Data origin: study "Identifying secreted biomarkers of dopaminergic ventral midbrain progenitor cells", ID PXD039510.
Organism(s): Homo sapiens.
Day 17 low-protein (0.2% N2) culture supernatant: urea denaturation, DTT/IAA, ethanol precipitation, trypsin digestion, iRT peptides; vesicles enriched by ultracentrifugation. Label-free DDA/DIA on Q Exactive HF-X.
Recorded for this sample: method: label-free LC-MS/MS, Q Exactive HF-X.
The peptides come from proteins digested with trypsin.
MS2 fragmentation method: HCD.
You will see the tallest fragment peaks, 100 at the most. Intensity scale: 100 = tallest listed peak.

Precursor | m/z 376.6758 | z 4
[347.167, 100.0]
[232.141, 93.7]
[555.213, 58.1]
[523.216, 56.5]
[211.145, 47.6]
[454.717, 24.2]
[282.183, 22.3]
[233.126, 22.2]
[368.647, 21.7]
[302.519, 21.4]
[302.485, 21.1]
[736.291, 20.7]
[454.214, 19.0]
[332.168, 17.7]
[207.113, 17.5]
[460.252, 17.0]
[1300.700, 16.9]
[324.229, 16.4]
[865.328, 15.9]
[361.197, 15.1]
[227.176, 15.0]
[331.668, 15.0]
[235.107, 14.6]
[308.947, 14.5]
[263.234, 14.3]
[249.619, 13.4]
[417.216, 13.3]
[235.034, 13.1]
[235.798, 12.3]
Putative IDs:
- APLIP[+15.9949]MEHC[+119.0041]TTR (0.20)
- APLIPM[+15.9949]EHC[+119.0041]TTR (0.15)
Too few site-determining ions to place the modification firmly.
Peak identities (top candidate): 282.183 = b3, 368.647 = y5^2, 555.213 = y8^2, 736.291 = y5, 865.328 = y6